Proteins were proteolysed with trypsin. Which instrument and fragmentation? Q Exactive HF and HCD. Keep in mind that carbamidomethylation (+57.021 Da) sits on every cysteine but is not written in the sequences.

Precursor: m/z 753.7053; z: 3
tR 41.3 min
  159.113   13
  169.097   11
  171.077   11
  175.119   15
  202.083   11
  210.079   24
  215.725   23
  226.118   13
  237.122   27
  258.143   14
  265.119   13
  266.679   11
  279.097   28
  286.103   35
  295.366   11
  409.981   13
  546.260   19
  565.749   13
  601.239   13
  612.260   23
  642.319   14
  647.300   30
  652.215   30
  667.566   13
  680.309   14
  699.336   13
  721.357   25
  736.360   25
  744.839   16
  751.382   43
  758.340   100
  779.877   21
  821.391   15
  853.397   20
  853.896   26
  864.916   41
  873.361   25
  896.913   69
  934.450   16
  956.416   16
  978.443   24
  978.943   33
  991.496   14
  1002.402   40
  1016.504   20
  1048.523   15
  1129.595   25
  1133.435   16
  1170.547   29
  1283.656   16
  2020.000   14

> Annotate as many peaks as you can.
y1 175.119
internal LSG 258.143
y5-NH3++ 265.119
b2 279.097
y5 546.260
y10++ 565.749
b13++ 751.382
y7 758.340
y8 873.361
y17++ 934.450
y9 1002.402
b9 1016.504
y19++ 1048.523
b10 1129.595

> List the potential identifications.
YDLSGRPLNIKEDPDGENAR - 0.99